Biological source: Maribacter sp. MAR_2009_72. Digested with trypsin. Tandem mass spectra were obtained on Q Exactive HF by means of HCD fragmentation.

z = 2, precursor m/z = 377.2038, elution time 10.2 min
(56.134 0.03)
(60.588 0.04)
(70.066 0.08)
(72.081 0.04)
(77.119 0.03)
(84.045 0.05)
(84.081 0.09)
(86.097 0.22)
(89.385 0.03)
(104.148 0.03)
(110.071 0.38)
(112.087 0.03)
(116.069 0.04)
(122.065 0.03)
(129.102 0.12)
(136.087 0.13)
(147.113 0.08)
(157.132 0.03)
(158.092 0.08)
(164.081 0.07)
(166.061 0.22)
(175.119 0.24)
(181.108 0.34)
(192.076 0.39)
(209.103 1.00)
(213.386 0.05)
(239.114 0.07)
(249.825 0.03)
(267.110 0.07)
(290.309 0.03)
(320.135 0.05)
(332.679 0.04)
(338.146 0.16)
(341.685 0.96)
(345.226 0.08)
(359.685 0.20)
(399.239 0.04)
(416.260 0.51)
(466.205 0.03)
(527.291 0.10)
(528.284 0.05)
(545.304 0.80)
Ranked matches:
#1 AHEAGLR (99%)
Modified residues: none; Molecular formula: C31H52N12O10; Share of listed intensity explained: 74%; Bond coverage: 6 of 6; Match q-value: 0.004; Termini: one end was not made by the enzyme
Explained peaks:
- 84.05: imm. E-H2O
- 86.10: imm. L/I
- 110.07: imm. H
- 112.09: imm. R-NH3
- 158.09: y1-NH3
- 175.12: y1
- 181.11: a2
- 209.10: b2
- 239.11: internal HE-CO
- 267.11: internal HE
- 320.14: b3-H2O
- 332.68: y6-H2O++
- 338.15: b3
- 341.69: y6++
- 345.23: y3
- 399.24: y4-NH3
- 416.26: y4
- 466.21: b5
- 527.29: y5-H2O
- 545.30: y5